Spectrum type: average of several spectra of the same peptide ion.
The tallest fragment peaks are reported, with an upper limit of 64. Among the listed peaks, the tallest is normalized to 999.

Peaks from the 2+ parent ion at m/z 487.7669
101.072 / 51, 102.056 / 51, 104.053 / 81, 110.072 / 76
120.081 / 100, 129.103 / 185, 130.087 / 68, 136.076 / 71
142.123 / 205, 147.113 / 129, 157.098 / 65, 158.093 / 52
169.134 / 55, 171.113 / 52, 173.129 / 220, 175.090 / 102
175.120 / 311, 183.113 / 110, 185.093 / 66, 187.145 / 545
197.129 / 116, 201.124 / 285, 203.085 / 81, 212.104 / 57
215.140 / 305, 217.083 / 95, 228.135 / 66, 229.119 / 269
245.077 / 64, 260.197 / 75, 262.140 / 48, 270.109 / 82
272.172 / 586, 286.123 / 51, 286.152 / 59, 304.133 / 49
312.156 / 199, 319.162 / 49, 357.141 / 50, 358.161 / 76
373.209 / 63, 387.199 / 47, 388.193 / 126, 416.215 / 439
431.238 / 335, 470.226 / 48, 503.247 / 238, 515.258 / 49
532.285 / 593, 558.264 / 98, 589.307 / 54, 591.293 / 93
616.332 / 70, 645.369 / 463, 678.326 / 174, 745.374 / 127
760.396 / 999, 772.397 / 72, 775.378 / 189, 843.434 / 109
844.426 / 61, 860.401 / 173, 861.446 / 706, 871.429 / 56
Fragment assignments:
mz,ion
101.072,Q immonium
158.093,y_1-NH3
175.120,y_1
187.145,a_2
197.129,b_2-H2O
201.124,internal DL-CO
215.140,b_2
217.083,internal TD
229.119,internal DL
286.152,y_2-NH3
312.156,b_3-H2O
431.238,y_4
515.258,y_5-NH3
532.285,y_5
645.369,y_6
760.396,y_7
843.434,y_8-H2O
844.426,y_8-NH3
861.446,y_8
Top hit: ITDLTGAQR
Confidence: 0.99
Modified residues: none | Explained intensity: 53% | Cleavages seen: 6 of 8 | Residues whose order the peaks leave open: G6-Q8

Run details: Species: Escherichia coli. The peptide ions were fragmented by HCD.